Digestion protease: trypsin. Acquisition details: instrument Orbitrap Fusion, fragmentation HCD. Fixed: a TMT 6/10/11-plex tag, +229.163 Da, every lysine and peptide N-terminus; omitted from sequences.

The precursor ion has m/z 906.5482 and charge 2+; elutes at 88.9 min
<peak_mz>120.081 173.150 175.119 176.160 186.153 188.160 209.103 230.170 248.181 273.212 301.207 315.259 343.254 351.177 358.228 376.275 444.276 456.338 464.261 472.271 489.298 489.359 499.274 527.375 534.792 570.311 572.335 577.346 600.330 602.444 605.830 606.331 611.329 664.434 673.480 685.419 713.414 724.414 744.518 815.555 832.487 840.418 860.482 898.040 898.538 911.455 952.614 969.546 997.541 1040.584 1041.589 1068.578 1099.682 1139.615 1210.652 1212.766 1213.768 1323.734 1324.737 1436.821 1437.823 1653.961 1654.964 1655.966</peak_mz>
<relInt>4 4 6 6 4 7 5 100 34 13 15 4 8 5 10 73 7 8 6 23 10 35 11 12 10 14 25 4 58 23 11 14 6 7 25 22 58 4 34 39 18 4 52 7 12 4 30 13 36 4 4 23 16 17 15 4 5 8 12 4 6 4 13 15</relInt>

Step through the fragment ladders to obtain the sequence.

At charge 2+, a precursor m/z of 906.5482 gives a neutral mass of 1811.082 Da.

The y series goes from the C-terminus, and its starting value is water plus a proton (19.018):
y1 376.275: +357.257 = K(+229.16)
y2 489.359: +113.084 = L/I
y3 602.444: +113.085 = L/I
y4 673.480: +71.036 = A
y5 744.518: +71.038 = A
y6 815.555: +71.037 = A
y7 952.614: +137.059 = H
y8 1099.682: +147.068 = F
y9 1212.766: +113.084 = L/I
Spacing between the final y ion and MH+: 599.32 = residues not identified by this step

b series (read from the N-terminus; start 1.007, a proton):
b1 301.207: +300.200 = A with the terminal +229.16
b2 358.228: +57.021 = G
b3 472.271: +114.043 = N
b4 600.330: +128.059 = Q
b5 713.414: +113.084 = L/I
b6 860.482: +147.068 = F
b7 997.541: +137.059 = H
b8 1068.578: +71.037 = A
b9 1139.615: +71.037 = A
b10 1210.652: +71.037 = A
b11 1323.734: +113.082 = L/I
b12 1436.821: +113.087 = L/I
From the final b ion to the whole peptide (MH+ minus water): 357.26 = K(+229.16)

The sequence assigned to this spectrum is AGNQLFHAAALLK, and its computed mass is 1811.082 Da. These steps cannot tell L from I.

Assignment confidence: firm
Fragment ions: imm. F (120.081), internal-HA (209.103), tag ion (230.170), a1+ (273.212), b1+ (301.207), internal-HAAA (351.177), b2+ (358.228), y1+ (376.275), a3+ (444.276), b3+ (472.271), y2+ (489.359), b7++ (499.274), b8++ (534.792), b9++ (570.311), a4+ (572.335), b4+ (600.330), y3+ (602.444), b10++ (605.830), b10++ iso1 (606.331), y4+ (673.480), a5+ (685.419), b5+ (713.414), y5+ (744.518), y6+ (815.555), a6+ (832.487), b6+ (860.482), precursor-NH3++ (898.040), precursor-NH3++ iso1 (898.538), y7+ (952.614), a7+ (969.546), b7+ (997.541), a8+ (1040.584), a8+ iso1 (1041.589), b8+ (1068.578), y8+ (1099.682), b9+ (1139.615), b10+ (1210.652), y9+ (1212.766), y9+ iso1 (1213.768), b11+ (1323.734), b11+ iso1 (1324.737), b12+ (1436.821), b12+ iso1 (1437.823)